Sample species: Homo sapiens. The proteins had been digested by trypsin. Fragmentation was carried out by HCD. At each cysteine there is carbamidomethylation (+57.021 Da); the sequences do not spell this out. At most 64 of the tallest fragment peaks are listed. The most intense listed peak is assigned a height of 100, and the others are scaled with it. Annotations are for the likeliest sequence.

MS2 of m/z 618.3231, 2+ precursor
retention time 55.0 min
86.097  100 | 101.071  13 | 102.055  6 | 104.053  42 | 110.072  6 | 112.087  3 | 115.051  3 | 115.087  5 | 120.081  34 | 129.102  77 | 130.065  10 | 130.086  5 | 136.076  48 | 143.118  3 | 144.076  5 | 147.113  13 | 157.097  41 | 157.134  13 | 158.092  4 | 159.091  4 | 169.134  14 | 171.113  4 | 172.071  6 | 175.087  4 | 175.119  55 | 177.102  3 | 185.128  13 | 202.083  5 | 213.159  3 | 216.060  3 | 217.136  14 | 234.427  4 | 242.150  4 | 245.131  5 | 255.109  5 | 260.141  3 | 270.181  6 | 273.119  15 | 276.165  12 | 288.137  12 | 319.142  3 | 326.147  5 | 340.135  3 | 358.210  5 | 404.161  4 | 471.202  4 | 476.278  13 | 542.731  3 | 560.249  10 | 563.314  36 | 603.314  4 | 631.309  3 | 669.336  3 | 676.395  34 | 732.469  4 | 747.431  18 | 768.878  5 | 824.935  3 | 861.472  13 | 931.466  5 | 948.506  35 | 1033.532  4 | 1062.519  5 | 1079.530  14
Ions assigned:
86.10,immonium L/I
104.05,immonium M
112.09,immonium R-17
129.10,a1
157.10,b1
157.13,int AL-28
158.09,y1-17
175.12,y1
185.13,int AL
202.08,int SN
255.11,int SNA-18
260.14,a2
273.12,int SNA
276.17,y2
288.14,b2
358.21,y3-17
404.16,int MSNA
471.20,b4-18
476.28,y4
560.25,b5
563.31,y5
676.40,y6
747.43,y7
861.47,y8
931.47,y9-17
948.51,y9
1062.52,y10-17
1079.53,y10
Sequence: [+43.0058]-LMSNALSTVTR (firm)
Modified residues: carbamylation on the N-terminus
Formula: C50H90N16O18S
Theoretical neutral mass: 1234.6340 Da
Explained intensity: 69%
From protein: Mitochondrial carrier homolog 1 (MTCH1, Q9NZJ7)
Measured neutral mass: 1234.632 Da
Residues whose order the peaks leave open: T8-V9